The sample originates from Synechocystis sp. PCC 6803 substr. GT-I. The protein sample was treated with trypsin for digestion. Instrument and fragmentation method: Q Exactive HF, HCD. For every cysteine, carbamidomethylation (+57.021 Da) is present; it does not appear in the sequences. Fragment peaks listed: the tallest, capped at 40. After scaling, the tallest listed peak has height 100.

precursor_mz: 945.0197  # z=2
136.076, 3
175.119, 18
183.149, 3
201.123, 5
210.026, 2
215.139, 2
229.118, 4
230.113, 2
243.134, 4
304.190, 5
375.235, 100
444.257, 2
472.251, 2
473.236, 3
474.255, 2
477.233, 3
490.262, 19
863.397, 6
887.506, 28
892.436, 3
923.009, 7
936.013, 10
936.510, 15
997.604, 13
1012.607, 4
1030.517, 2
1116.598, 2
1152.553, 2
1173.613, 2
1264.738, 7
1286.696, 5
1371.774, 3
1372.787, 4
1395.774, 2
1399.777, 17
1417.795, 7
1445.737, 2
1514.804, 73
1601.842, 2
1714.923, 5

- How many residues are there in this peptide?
  Its length is 17 residues.

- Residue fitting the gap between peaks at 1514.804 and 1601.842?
  Spacing 87.038 -> serine (S), residue mass 87.032.

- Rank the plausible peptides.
  1. DIFTMGARPIAILN(+0.98)SLR (0.99)

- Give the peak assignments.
  y(1) = 175.119; y(3) = 375.235; y(4) = 490.262; y(9) = 997.604; y(16)^2 = 887.506; b(2) = 229.118; b(4) = 477.233; b(8) = 892.436; b(11) = 1173.613; b(12) = 1286.696; b(13) = 1399.777; b(14) = 1514.804; b(15) = 1601.842; b(16) = 1714.923; y(4)-H2O = 472.251; y(4)-NH3 = 473.236; y(12)-NH3 = 1264.738; y(13)-NH3 = 1395.774; a(2) = 201.123; a(13) = 1371.774; p-H2O^2 = 936.013; p-NH3^2 = 936.510; a(13) M+1 = 1372.787

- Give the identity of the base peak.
  Peak m/z 375.235 -> y(3): the last 3 residues (SLR), charge 1+.

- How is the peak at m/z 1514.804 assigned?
  m/z 1514.804 represents b(14), namely the first 14 residues (DIFTMGARPIAILN), charge 1+.

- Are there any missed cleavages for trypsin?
  Missed sites: 0.

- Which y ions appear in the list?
  y1, y3, y4, y9 and y16.